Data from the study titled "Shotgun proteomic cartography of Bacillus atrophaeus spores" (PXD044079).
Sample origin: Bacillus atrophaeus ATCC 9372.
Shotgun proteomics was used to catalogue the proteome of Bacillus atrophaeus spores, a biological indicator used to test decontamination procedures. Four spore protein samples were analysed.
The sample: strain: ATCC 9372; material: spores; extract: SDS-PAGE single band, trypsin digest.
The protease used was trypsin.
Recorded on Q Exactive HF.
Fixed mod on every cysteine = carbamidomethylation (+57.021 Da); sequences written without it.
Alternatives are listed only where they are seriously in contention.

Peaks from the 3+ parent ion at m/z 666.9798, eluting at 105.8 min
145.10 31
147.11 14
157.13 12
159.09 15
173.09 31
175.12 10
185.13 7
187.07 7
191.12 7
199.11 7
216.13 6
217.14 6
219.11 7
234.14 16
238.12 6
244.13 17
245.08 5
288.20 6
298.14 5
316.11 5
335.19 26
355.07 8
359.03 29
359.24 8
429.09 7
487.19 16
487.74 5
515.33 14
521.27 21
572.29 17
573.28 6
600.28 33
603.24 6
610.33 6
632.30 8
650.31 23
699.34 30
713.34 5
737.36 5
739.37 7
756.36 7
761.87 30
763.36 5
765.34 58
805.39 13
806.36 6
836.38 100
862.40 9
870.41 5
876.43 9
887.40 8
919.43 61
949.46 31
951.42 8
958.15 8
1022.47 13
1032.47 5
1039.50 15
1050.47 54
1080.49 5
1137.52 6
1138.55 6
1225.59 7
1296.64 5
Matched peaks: y1+ +K = 147.11; y2+ +S = 234.14; y3+ +T = 335.19; y4+ +W = 521.27; y5+ +E = 650.31; y6+ +D = 765.34; y7+ +A = 836.38; y8+ +L = 949.46; y9+ +M = 1080.49; y10+ +G = 1137.52; b4+ = 487.19; b5+ +I = 600.28; b6+ +V = 699.34; b7+ +Y = 862.40; b8+ +G = 919.43; b9+ +M = 1050.47; y2-H2O+ = 216.13; y5-H2O+ = 632.30; a5+ = 572.29; a9+ = 1022.47; int(LA-CO) = 157.13; int(LA) = 185.13; int(AD) = 187.07; int(DE) = 245.08; int(ADE) = 316.11
Suggested sequence: YADHIVYGMLADEWTSK, firm
Mass error: -0.9 ppm
Share of listed intensity explained: 60%
Bond coverage: 13 of 16
Organism: Bacillus atrophaeus